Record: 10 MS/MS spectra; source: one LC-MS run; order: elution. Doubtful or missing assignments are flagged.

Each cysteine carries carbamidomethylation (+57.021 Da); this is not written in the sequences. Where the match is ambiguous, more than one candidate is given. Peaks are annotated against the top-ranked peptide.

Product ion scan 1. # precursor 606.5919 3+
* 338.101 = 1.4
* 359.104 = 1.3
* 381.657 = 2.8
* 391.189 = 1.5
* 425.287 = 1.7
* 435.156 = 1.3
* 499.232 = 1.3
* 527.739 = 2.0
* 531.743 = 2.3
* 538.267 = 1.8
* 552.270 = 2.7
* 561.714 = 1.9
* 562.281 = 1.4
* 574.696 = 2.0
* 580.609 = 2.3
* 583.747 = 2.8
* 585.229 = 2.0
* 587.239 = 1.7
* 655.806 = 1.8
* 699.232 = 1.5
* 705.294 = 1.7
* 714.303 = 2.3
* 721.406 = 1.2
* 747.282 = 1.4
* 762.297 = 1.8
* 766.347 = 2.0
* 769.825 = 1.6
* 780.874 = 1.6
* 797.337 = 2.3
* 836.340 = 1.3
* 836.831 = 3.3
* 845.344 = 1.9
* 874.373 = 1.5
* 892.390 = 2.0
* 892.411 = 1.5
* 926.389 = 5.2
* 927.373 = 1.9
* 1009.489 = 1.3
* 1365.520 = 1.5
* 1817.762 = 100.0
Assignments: 391.19 y3, 892.39 y7, 1365.52 y10, 747.28 y11 2+, 797.34 b6, 926.39 b7, 527.74 b8 2+, 714.30 b11 2+, 836.34 b13 2+, 874.37 y7-H2O, 583.75 b9-NH3 2+, 705.29 b11-H2O 2+, 769.83 b12-H2O 2+, 1817.76 precursor
Peptide call: RAPQTY[+79.9663]EKEEDEDK
Reliability: 98%
Modified residues: phosphorylation on Y6; Matched intensity: 73%; Protein match: AT-rich interactive domain-containing protein 1B (ARID1B, Q8NFD5); Order taken from the database: R1-P3, T5-Y6, E9-D11, E12-D13

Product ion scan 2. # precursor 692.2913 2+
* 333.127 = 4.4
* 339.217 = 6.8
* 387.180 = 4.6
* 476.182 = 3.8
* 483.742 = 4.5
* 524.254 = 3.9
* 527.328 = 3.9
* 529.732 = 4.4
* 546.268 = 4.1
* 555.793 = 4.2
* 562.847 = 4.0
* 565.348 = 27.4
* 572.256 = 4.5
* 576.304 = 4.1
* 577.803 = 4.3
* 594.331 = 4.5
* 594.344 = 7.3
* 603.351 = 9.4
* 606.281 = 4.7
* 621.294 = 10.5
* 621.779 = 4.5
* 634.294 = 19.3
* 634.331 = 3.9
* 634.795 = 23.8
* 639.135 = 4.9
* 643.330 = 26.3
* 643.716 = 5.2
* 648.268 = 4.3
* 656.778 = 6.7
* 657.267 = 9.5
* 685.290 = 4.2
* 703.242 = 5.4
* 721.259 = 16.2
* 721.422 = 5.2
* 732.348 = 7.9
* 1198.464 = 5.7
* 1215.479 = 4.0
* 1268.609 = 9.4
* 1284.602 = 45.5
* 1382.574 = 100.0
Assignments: 565.35 y5, 732.35 y6, 1215.48 y10, 656.78 y11 2+, 1198.46 y10-NH3, 648.27 y11-NH3 2+, 721.26 b7-H3PO4
Peptide call: APQTS[+79.9663]SS[+79.9663]PPPVR
Reliability: 40%
Could also be: APQT[+79.9663]SSS[+79.9663]PPPVR 30%; APQTSS[+79.9663]S[+79.9663]PPPVR 15%
Positional isomers that this scan does not fully resolve.
Protein match: Serine/arginine repetitive matrix protein 1 (SRRM1, Q8IYB3)

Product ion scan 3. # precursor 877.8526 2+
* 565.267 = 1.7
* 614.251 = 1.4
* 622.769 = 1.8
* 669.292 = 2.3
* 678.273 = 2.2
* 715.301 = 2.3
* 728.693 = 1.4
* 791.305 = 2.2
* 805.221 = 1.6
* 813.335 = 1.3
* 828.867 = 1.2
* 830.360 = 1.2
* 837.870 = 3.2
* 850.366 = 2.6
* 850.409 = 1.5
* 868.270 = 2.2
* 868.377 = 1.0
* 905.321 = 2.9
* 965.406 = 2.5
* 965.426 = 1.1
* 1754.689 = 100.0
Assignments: 905.32 y7, 622.77 y10 2+, 850.37 b7, 965.41 b8, 614.25 y10-NH3 2+, 678.27 y11-H2O 2+, 828.87 precursor-H3PO4 2+, 1754.69 precursor
Peptide call: MSYEPNKDPYGS[+79.9663]MR
Reliability: 35%
Could also be: MSYEPNKDPY[+79.9663]GSMR 25%
Positional isomers that this scan does not fully resolve.

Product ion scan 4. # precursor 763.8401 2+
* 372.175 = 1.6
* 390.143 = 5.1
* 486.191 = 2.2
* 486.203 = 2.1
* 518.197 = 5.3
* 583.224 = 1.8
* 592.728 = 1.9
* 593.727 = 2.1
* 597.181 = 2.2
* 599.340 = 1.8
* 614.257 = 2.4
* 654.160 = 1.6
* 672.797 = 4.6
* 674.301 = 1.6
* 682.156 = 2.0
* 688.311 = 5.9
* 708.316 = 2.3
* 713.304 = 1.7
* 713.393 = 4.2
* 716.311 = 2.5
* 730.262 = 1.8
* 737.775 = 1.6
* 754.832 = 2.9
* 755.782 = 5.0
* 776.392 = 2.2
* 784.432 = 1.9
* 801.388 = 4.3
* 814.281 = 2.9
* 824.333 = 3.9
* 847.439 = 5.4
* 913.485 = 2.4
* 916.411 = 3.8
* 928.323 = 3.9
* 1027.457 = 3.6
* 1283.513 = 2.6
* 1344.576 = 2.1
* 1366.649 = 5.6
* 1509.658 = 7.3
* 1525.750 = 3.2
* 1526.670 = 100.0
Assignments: 599.34 y6, 713.39 y7, 784.43 y8, 913.49 y9, 1366.65 y12, 814.28 b6, 928.32 b7, 1283.51 b11, 754.83 precursor-H2O 2+, 1526.67 precursor
Peptide call: CPLY[+79.9663]EANGQAVPK
Reliability: 90%
Modified residues: phosphorylation on Y4; Matched intensity: 58%; Protein match: Lysine-specific histone demethylase 1A (KDM1A, O60341); Order taken from the database: P2-Y4, G8-V11, P12-K13

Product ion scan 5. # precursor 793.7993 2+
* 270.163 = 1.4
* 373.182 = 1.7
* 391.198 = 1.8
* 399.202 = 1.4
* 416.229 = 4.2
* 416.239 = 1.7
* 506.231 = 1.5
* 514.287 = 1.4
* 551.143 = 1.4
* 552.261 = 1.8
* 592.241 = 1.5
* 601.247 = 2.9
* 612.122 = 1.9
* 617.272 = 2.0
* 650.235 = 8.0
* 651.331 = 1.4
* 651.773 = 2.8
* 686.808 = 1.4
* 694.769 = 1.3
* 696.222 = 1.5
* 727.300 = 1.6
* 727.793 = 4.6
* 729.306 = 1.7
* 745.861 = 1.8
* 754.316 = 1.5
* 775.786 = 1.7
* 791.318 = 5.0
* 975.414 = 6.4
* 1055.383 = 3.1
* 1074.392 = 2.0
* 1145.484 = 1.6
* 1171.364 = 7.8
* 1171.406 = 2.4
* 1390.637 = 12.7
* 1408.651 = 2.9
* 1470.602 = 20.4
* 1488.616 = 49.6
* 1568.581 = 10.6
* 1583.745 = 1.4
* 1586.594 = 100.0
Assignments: 391.20 y3, 1171.36 y9, 650.24 y10 2+, 416.23 b3, 373.18 y3-H2O, 601.25 y10-H3PO4 2+, 651.77 y11-H3PO4 2+, 399.20 b3-NH3, 1586.59 precursor
Peptide call: WTKPSS[+79.9663]FS[+79.9663]DSER
Reliability: 25%
Could also be: WTKPS[+79.9663]SFS[+79.9663]DSER 20%; WTKPSS[+79.9663]FSDS[+79.9663]ER 15%; WTKPSSFS[+79.9663]DS[+79.9663]ER 10%
Positional isomers that this scan does not fully resolve.

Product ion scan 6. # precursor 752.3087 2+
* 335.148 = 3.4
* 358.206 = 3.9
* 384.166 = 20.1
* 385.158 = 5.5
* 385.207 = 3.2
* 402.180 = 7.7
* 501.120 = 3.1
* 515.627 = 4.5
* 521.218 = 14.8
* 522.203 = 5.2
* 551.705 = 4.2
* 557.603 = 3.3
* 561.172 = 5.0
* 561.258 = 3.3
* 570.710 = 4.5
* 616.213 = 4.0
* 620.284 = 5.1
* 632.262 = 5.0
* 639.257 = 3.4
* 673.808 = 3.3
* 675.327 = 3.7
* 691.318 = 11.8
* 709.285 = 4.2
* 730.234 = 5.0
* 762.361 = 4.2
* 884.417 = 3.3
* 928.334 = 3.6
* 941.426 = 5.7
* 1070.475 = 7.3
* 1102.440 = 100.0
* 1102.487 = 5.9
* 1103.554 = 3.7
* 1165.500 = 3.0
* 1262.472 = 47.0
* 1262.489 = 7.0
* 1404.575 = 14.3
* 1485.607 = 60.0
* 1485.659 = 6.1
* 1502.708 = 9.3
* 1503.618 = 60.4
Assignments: 335.15 y2, 521.22 y4, 620.28 y5, 691.32 y6, 762.36 y7, 1102.44 y9, 1262.47 y10, 402.18 b3, 384.17 b3-H2O, 385.16 b3-NH3, 1503.62 precursor, 501.12 internal-CPY[+79.9663], 639.26 internal-PY[+79.9663]AAVG
Peptide call: QLCPY[+79.9663]AAVGECR
Reliability: 99%
Modified residues: phosphorylation on Y5; Matched intensity: 60%; Protein match: E3 ubiquitin-protein ligase makorin-1 (MKRN1, Q9UHC7); Order taken from the database: Q1-L2, P4-Y5, G9-E10, C11-R12

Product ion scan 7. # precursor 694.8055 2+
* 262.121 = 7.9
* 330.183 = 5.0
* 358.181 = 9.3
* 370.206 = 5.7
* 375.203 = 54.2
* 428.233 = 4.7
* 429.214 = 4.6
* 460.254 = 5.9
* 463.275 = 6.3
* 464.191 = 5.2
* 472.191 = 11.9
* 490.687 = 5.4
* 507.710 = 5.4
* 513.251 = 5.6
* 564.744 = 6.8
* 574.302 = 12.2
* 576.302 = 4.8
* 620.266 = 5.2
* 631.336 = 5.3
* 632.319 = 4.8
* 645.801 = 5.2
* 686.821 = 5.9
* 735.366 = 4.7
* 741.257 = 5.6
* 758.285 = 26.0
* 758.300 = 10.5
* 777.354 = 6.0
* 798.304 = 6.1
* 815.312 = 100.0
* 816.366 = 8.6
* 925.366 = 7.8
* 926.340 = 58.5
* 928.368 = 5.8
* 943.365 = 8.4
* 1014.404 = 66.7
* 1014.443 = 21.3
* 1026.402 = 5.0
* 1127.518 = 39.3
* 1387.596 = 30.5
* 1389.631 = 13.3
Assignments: 758.29 y5, 815.31 y6, 943.37 y7, 472.19 y7 2+, 1014.40 y8, 507.71 y8 2+, 262.12 b2, 375.20 b3, 574.30 b5, 741.26 y5-NH3, 925.37 y7-H2O, 926.34 y7-NH3, 358.18 b3-NH3, 428.23 b4-H2O, 429.21 b4-NH3, 460.25 internal-FIAQ
Peptide call: NFIAQGPY[+79.9663]ENR
Reliability: 99%
Modified residues: phosphorylation on Y8; Matched intensity: 64%; Protein match: V-type proton ATPase subunit B, brain isoform (ATP6V1B2, P21281); Order taken from the database: N1-F2, P7-R11

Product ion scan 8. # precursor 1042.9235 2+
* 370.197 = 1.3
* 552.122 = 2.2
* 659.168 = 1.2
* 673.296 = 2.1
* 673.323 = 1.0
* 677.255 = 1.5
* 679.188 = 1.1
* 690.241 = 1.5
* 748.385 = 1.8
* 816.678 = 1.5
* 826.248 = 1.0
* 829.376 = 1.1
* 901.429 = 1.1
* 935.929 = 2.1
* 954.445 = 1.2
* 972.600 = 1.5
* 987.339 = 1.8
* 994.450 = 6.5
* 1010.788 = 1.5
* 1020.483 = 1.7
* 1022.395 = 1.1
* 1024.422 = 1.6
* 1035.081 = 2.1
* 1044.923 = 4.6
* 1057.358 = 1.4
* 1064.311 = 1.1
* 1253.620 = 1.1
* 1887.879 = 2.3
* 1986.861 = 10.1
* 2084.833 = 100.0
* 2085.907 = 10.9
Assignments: 673.32 y6, 901.43 y8, 679.19 b5, 826.25 b6, 2084.83 precursor
Peptide call: S[+79.9663]RTS[+79.9663]SFTEQLDEGTPNR
Reliability: 20%
Could also be: S[+79.9663]RTSS[+79.9663]FTEQLDEGTPNR 15%; S[+79.9663]RT[+79.9663]SSFTEQLDEGTPNR 15%; SRT[+79.9663]S[+79.9663]SFTEQLDEGTPNR 10%
Positional isomers that this scan does not fully resolve.

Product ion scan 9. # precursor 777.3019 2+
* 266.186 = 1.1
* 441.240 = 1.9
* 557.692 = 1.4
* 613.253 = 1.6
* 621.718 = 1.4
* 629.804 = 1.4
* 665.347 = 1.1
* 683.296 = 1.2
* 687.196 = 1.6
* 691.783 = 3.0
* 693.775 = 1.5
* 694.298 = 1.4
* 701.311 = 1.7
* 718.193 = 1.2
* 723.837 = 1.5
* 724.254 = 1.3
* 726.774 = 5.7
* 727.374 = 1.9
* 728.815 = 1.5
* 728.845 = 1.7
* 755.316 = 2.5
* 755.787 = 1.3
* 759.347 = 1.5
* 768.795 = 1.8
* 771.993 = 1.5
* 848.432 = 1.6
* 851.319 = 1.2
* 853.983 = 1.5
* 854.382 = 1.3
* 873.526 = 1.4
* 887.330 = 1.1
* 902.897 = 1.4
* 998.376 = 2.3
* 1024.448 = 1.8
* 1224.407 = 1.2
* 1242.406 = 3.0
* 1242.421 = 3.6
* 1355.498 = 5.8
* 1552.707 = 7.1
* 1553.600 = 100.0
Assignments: 755.32 y6, 1242.41 y9, 621.72 y9 2+, 1355.50 y10, 726.77 y11 2+, 441.24 b4, 1224.41 y9-H2O, 768.80 precursor-NH3 2+, 1553.60 precursor
Peptide call: TPLEDY[+79.9663]SGECFR
Reliability: 90%
Modified residues: phosphorylation on Y6; Matched intensity: 69%; Protein match: Probable ATP-dependent RNA helicase DHX37 (DHX37, Q8IY37); Order taken from the database: D5-Y6, S7-R12

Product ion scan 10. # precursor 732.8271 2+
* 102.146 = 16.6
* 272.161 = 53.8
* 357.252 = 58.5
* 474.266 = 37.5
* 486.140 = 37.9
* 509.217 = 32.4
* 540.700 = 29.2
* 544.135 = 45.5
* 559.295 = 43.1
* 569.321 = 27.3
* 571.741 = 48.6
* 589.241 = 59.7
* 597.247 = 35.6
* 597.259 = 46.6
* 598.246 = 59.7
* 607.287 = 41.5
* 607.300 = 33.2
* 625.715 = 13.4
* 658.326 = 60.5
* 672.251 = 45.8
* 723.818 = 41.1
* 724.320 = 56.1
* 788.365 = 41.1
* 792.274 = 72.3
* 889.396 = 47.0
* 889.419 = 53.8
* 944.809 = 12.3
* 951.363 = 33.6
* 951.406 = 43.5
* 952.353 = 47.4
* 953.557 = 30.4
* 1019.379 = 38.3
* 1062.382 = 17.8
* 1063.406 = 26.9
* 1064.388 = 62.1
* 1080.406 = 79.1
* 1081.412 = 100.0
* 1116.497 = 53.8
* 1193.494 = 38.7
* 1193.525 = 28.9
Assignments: 607.29 y5, 951.36 y7, 1080.41 y8, 540.70 y8 2+, 1193.49 y9, 597.25 y9 2+, 272.16 b3, 1062.38 y8-H2O, 723.82 precursor-H2O 2+, 724.32 precursor-NH3 2+, 1081.41 y8 M+1
Peptide call: SAIIETY[+79.9663]VMDSR
Reliability: 90%
Modified residues: phosphorylation on Y7; Matched intensity: 30%; Protein match: GRIP1-associated protein 1 (GRIPAP1, Q4V328); Order taken from the database: S1-I3, T6-Y7, V8-R12

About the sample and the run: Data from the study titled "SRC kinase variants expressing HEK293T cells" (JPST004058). Derived from Homo sapiens. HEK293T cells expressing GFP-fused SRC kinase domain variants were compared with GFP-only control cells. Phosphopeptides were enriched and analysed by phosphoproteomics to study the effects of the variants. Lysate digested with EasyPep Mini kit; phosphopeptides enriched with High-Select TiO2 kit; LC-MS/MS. Experimental condition: strain: HEK293T; material: cell lysate; extract: TiO2 phosphopeptide enrichment. The proteins underwent trypsin digestion.